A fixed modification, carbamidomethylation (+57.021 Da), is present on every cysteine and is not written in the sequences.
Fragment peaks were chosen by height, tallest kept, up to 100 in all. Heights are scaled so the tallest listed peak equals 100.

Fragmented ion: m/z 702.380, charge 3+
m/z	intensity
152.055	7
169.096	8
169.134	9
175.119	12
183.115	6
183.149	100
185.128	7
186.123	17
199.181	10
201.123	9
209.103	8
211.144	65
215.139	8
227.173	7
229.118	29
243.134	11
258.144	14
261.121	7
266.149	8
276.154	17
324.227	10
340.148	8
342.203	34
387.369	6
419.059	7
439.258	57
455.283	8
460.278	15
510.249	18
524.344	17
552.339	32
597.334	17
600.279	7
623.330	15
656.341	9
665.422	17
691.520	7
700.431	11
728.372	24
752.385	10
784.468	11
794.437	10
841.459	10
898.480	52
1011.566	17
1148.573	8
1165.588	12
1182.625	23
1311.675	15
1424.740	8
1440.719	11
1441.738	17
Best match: PLLDLIEEGNLGLMHAIEK [99%]
Molecular formula: C94H157N23O29S | Intensity explained: 73% | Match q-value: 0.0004 | Species: Cupriavidus metallidurans | Specificity: one end was not made by the enzyme
Peak assignments: a(2)+ = 183.149, internal-AI = 185.128, internal-LD-CO = 201.123, internal-HA = 209.103, b(2)+ = 211.144, internal-IE-CO = 215.139, internal-LD = 229.118, internal-IE = 243.134, y(2)-H2O+ = 258.144, y(2)+ = 276.154, b(3)+ = 324.227, internal-LLD = 342.203, b(4)+ = 439.258, internal-LLDL = 455.283, y(4)+ = 460.278, a(5)+ = 524.344, b(5)+ = 552.339, y(5)+ = 597.334, y(12)++ = 656.341, b(6)+ = 665.422, y(6)+ = 728.372, y(7)+ = 841.459, y(8)+ = 898.480, y(9)+ = 1011.566, y(11)-NH3+ = 1165.588, y(11)+ = 1182.625, y(12)+ = 1311.675, y(13)+ = 1440.719

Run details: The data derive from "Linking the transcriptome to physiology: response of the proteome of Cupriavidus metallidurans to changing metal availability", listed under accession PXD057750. This one is from Cupriavidus metallidurans CH34. Recorded for this sample: medium: Tris-buffered mineral salt medium with sodium gluconate. Proteolysis was carried out with trypsin. Mass spectrometer: Orbitrap Exploris 480. Fragmentation method: HCD.